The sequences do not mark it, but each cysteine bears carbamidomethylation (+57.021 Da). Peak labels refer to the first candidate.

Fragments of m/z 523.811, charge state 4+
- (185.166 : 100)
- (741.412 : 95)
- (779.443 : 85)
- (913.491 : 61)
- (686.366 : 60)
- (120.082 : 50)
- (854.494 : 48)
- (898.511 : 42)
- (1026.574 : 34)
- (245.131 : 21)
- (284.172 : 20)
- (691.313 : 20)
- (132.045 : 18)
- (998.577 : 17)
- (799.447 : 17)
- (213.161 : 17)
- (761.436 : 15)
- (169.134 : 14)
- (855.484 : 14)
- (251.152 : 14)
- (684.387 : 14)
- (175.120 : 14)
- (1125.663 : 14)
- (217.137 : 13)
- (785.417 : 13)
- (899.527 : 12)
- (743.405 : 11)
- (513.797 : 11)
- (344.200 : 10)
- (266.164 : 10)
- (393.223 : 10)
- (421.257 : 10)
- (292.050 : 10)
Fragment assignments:
284.172: y2 +HK
684.387: y6
741.412: y7 +G
854.494: y8 +I
855.484: y15++
213.161: b2 +VL
898.511: b8
1125.663: b10 +VQ
266.164: y2-H2O
185.166: a2
245.131: internal PF
251.152: internal LH
344.200: internal MVL
120.082: imm F
ID: VLGLRPFDVQLIGGMVLHK - 90%
Modified residues: none; Molecular formula: C97H162N26O23S; Share of listed intensity explained: 51%; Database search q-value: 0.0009; Precursor neutral mass: 2091.215 Da; Residues the ladder does not order: V1-L2, G3-L4, R5-D8, V9-Q10, G14-L17, H18-K19

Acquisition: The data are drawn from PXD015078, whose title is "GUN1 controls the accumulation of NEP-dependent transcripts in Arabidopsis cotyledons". Sample: Arabidopsis thaliana. The sample: strain: Col-0; genotype: wild type; material: seedlings (cotyledons); treatment: lincomycin; time: 6 days after sowing; extract: soluble protein fraction. The proteins underwent trypsin digestion. Spectrometer: Q Exactive.